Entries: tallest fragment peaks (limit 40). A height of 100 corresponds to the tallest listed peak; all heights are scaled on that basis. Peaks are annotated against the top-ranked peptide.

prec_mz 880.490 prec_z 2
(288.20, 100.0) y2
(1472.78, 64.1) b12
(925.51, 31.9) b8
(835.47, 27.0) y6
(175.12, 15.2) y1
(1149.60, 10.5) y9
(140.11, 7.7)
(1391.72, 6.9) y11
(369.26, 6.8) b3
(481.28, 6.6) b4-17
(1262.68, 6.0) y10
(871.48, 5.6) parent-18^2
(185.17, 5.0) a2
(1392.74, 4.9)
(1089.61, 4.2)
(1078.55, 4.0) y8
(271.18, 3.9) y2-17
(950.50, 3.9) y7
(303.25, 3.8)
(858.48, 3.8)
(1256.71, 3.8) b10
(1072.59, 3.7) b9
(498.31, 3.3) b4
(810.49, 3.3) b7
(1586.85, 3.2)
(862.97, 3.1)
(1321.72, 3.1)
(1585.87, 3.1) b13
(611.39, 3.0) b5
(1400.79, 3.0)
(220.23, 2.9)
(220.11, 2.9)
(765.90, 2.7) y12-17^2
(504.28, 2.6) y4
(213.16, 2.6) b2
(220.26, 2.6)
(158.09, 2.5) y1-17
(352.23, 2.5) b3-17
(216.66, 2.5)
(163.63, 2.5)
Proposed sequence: LVREIAQDFK[Propionyl]TDLR
Assignment confidence: 0.90
Chemical formula: C78H130N22O24
Matched intensity: 87%
Bond coverage: 11 of 13
Observed mass: 1758.965 Da
Stretches of unproven order: L1-V2, T11-D12

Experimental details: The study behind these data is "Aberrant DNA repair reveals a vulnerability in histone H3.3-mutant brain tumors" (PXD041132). The sample originates from Homo sapiens. The sample: strain: U2OS; material: cells (histone gel bands from total extract). Proteins were cut into peptides with trypsin. The measurements used Q Exactive HF as the mass spectrometer and HCD for fragmentation.